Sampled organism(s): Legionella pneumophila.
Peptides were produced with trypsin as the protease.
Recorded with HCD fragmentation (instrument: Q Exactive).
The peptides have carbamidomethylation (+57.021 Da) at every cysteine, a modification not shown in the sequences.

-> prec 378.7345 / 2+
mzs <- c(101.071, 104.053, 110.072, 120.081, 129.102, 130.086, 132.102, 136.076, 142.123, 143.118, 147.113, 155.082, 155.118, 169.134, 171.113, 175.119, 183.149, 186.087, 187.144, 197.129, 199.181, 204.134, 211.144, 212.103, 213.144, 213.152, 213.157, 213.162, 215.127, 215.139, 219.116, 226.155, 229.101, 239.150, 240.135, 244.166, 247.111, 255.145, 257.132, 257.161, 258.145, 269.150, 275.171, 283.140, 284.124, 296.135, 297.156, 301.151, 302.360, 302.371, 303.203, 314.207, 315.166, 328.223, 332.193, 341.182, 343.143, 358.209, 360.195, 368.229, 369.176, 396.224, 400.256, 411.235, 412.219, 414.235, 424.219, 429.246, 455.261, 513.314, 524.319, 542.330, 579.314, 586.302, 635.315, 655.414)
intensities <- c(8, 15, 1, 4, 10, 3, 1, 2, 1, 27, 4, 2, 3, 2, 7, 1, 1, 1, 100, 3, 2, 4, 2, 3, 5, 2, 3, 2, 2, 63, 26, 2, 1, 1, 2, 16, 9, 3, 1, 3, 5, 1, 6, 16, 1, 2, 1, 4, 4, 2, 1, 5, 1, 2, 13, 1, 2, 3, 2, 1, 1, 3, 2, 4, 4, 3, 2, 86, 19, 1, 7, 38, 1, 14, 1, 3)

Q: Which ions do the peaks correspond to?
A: 101.07 (Imm-Q), 129.10 (y1-H2O+), 130.09 (y1-NH3+), 147.11 (y1+), 155.08 (int(PG)), 183.15 (int(IP-CO)), 186.09 (int(GQ)), 187.14 (a2+), 197.13 (b2-H2O+), 211.14 (int(IP)), 215.13 (y4++), 215.14 (b2+), 257.16 (y2-H2O+), 258.15 (y2-NH3+), 275.17 (y2+), 283.14 (int(PGQ)), 315.17 (y3-NH3+), 328.22 (b3+), 332.19 (y3+), 396.22 (int(IPGQ)), 411.24 (y4-H2O+), 412.22 (y4-NH3+), 429.25 (y4+), 542.33 (y5+), 655.41 (y6+)

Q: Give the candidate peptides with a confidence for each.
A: TLIPGQK
Confidence: high
Lower-ranked matches: n/a

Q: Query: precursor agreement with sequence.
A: That is an error of +0.4 ppm, since the calculated m/z is 378.7343.

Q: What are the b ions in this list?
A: b2 and b3.

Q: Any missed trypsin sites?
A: Missed cleavages: none.

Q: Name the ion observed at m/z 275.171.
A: The identity of the m/z 275.171 peak is y2+: the last 2 residues (QK), charge 1+.